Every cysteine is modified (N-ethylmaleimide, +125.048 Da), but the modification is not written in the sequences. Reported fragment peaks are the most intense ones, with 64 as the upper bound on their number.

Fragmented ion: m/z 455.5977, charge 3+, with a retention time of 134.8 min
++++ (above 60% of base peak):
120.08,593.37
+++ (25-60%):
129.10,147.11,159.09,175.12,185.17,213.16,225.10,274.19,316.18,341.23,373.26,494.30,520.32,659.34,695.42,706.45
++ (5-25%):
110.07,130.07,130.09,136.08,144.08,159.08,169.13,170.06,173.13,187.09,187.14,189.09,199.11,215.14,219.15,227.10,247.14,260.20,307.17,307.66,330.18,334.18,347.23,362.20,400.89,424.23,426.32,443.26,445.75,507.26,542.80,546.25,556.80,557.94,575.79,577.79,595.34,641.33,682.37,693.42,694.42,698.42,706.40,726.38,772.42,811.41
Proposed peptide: SEKNSLIVFSIK [99%]
Molecular formula: C62H105N15O19; Monoisotopic mass: 1363.7711 Da; Mass error: +0.1 ppm; Intensity explained: 33%; Neutral mass: 1363.771 Da; Order not shown by the fragments: S1-S5
Identified fragments: 147.11 is y1, 260.20 is y2, 347.23 is y3, 494.30 is y4, 593.37 is y5, 706.45 is y6, 546.25 is b5, 659.34 is b6, 772.42 is b7, 129.10 is y1-H2O, 130.09 is y1-NH3, 641.33 is b6-H2O, 189.09 is a2, 330.18 is int(KNS), 334.18 is int(VFS), 443.26 is int(KNSL), 120.08 is Imm-F

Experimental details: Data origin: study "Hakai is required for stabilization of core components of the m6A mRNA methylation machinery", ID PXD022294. Sample organism: Drosophila melanogaster. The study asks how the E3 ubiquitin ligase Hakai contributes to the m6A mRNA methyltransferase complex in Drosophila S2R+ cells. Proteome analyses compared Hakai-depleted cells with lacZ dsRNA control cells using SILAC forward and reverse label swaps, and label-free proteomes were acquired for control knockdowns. Recorded for this sample: strain: S2R+; material: cells; genotype: control knockdown (lacZ dsRNA). Enzyme: trypsin. Note that the data were acquired on Q Exactive Plus with HCD fragmentation.